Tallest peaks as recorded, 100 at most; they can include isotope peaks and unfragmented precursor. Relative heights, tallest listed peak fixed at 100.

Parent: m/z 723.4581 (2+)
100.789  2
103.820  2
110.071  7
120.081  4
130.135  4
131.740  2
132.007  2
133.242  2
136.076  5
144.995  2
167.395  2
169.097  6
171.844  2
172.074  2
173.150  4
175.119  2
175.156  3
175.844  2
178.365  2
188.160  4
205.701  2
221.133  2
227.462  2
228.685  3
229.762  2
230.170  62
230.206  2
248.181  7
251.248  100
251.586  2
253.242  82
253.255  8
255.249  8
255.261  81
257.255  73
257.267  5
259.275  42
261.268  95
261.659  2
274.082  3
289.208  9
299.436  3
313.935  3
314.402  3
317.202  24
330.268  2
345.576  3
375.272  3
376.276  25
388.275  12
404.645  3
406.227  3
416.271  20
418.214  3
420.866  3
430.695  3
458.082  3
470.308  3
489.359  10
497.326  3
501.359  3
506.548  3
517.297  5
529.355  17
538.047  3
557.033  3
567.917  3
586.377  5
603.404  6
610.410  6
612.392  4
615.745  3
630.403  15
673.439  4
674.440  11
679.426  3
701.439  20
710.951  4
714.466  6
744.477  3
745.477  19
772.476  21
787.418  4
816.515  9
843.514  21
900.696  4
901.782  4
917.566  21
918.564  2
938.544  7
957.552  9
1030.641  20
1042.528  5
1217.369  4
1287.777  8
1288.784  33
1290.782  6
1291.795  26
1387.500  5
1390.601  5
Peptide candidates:
  [+229.1629]-SVLTAAANLK[+229.1629] - 99%
Elemental formula: C59[13C]8H118N14[15N]2O18; Monoisotopic mass: 1444.9019 Da; Backbone bonds with an ion: 9 of 9; Source protein: Dynein heavy chain, axonemal (MGAL_10B002920, A0A8B6BVQ6); Protein's organism: Mytilus galloprovincialis; Measured neutral mass: 1444.902 Da
Peak assignments: 130.135 reporter ion; 230.170 tag ion; 289.208 a1; 317.202 b1; 376.276 y1; 388.275 a2; 416.271 b2; 489.359 y2; 501.359 a3; 529.355 b3; 586.377 y3-NH3; 603.404 y3; 612.392 b4-H2O; 630.403 b4; 674.440 y4; 701.439 b5; 744.477 a6; 745.477 y5; 772.476 b6; 816.515 y6; 843.514 b7; 917.566 y7; 918.564 y7 isotope; 957.552 b8; 1030.641 y8

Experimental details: The sample was obtained from Mytilus galloprovincialis. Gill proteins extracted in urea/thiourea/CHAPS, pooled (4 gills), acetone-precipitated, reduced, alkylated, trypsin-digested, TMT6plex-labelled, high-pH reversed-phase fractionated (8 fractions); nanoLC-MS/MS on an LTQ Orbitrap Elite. Sample conditions: run type: fraction series; material: gills; mixed conditions: control, solvent control (acetone) and TDCPP 10 µg/L at 7 and 28 days; extract: high pH reversed-phase peptide fraction; fraction: fraction 8. Digested with trypsin. Measurements were performed with LTQ Orbitrap Elite as the instrument.